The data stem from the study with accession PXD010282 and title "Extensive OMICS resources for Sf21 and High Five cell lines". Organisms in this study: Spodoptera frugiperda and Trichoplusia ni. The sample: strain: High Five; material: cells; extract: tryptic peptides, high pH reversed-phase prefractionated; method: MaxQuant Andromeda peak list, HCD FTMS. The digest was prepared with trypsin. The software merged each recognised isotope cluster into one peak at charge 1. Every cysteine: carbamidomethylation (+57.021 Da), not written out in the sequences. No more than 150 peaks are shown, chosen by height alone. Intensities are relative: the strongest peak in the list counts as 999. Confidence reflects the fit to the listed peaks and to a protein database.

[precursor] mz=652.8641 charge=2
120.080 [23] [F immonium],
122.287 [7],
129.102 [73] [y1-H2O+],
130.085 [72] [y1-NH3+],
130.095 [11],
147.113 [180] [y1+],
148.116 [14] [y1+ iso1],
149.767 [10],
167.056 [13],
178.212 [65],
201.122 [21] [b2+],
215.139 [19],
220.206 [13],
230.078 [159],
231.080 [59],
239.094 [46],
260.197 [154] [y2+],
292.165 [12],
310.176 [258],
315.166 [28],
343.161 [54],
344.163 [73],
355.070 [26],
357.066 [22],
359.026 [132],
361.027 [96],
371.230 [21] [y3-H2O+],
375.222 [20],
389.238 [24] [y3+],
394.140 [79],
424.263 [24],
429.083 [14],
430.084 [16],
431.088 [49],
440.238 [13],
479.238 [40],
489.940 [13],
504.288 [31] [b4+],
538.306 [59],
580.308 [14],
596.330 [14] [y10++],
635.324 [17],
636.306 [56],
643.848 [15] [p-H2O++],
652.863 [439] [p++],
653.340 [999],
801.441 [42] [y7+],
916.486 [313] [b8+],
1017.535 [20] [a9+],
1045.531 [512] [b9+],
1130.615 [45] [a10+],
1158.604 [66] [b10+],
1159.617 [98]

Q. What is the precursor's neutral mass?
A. Mass (neutral) 1303.714 Da, computed as (m/z − 1.00728) × 2.

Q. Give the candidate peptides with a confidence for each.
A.
1) LSFRPTVDELK - high

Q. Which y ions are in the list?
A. y1, y2, y3, y7 and y10.

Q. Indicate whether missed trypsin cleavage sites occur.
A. Missed sites: 0.

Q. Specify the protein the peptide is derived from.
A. Phosphatase and actin regulator 4B isoform X1 (LOC118267153, A0A9R0D1N1, Spodoptera frugiperda), residues 542 to 552 (not unique: other genes encoding it, 2).

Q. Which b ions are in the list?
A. b2, b4, b8, b9 and b10.